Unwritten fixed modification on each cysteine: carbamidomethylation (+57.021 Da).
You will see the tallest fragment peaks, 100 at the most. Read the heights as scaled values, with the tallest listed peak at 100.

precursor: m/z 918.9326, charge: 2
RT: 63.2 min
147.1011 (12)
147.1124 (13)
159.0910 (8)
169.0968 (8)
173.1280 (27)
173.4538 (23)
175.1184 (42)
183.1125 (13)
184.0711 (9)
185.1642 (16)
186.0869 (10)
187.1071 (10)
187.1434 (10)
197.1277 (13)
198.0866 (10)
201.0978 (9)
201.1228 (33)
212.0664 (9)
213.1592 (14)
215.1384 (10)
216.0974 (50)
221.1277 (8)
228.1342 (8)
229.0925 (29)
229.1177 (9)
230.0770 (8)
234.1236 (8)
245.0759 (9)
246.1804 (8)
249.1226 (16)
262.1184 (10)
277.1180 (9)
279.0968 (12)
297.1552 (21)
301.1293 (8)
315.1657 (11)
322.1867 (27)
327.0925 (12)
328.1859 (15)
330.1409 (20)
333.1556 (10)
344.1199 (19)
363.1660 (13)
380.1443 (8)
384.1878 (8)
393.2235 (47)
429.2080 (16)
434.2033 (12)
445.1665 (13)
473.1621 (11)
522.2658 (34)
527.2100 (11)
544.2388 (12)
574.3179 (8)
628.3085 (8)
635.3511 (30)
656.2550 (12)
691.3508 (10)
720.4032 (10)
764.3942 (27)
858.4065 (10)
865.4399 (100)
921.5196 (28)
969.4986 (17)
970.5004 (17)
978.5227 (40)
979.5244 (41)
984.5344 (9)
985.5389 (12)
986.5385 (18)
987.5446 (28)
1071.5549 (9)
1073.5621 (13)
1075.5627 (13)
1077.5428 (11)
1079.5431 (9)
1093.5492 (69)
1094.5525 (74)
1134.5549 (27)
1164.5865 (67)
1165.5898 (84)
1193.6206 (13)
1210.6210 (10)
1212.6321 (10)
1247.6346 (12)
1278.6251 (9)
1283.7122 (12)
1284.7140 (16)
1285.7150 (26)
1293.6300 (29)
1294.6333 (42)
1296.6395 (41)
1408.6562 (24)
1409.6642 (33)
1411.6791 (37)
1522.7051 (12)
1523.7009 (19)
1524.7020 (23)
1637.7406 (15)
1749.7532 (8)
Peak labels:
173.1280  a2
175.1184  y1
183.1125  b2-H2O
201.1228  b2
297.1552  b3-H2O
315.1657  b3
322.1867  y2
330.1409  internal-TNN
344.1199  internal-NND
393.2235  y3
429.2080  b4
445.1665  internal-TNND
473.1621  internal-NNDE
522.2658  y4
527.2100  b5-NH3
544.2388  b5
635.3511  y5
656.2550  b6-NH3
764.3942  y6
865.4399  y7
978.5227  y8
979.5244  y8+i
1093.5492  y9
1094.5525  y9+i
1164.5865  y10
1165.5898  y10+i
1293.6300  y11
1294.6333  y11+i
1408.6562  y12
1409.6642  y12+i
1522.7051  y13
1523.7009  y13+i
1524.7020  y13+2i
Possible sequences: {"VTNNDEADITELEAFR": 0.99}
Modifications: none | Elemental formula: C77H121N21O31 | Precursor error: -1.7 ppm | Explained intensity: 54% | Backbone bonds with an ion: 14 of 15 | Observed mass: 1835.851 Da | Specificity: one end was not made by the enzyme | Order not fixed by the main ion series: V1-T2

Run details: The proteins underwent trypsin digestion. MS2 spectra: HCD, acquired on Orbitrap Fusion.